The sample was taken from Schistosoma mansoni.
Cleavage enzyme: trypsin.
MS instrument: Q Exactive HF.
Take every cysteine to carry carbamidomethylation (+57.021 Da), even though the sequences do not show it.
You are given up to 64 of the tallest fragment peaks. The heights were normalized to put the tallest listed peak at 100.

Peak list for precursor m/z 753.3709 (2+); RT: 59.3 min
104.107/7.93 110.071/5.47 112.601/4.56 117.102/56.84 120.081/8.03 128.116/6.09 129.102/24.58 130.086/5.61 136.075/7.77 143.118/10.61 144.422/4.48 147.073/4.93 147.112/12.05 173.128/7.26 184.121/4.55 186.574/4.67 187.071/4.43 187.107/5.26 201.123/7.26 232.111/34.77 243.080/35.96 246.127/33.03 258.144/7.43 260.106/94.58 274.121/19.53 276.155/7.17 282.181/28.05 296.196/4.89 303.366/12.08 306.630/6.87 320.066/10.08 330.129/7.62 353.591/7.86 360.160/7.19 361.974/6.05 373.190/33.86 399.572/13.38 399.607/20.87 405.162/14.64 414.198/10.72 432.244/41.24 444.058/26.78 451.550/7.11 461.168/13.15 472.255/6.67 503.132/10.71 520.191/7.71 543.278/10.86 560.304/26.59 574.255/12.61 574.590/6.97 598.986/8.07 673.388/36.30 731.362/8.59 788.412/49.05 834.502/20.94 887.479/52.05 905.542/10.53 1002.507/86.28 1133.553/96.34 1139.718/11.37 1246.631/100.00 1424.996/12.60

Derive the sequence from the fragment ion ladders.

The neutral mass is 1504.727 Da for the 2+ precursor at m/z 753.3709.

Start at 19.018 (water plus a proton) and follow the y series from the C-terminus:
y1 147.112: +128.094 = K
y2 276.155: +129.043 = E
y ion 432.244: +156.089 = a gap that could be R, or G + V
y ion 560.304: +128.060 = Q
y ion 673.388: +113.084 = L/I
y ion 788.412: +115.024 = D
y ion 887.479: +99.067 = V
y ion 1002.507: +115.028 = D
y ion 1133.553: +131.046 = M
y ion 1246.631: +113.078 = L/I
The gap from the last y ion to the whole peptide (MH+) is 259.10, which corresponds to a gap that could be C(+57.02) + V, or M + Q

b series, read from the N-terminus, starting from a proton (1.007):
b2 260.106: +259.099 = a gap that could be C(+57.02) + V, or M + Q
b3 373.190: +113.084 = L/I

That gives (259.099 Da)LMDVDLQ(156.089 Da)EK; these steps do not settle the rest. L stands for leucine or isoleucine, which have the same mass.

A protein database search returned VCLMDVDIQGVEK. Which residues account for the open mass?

259.099 Da is VC(cam), whose residues add up to 259.099.
156.089 Da is GV, whose residues add up to 156.090.
Peptide mass: 1504.727 Da (calculated).

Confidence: 99%
Peaks accounted for: y1 147.112, y2 276.155, y4 432.244, y5 560.304, y6 673.388, y7 788.412, y8 887.479, y9 1002.507, y10 1133.553, y11 1246.631, b2 260.106, b3 373.190, y1-H2O 129.102, y1-NH3 130.086, y2-H2O 258.144, y5-NH3 543.278, a2 232.111, internal CL-CO 246.127, internal CL 274.121, internal DVD 330.129, internal LMD 360.160, internal CLM 405.162, internal DIQG 414.198, internal MDVD 461.168, internal CLMD 520.191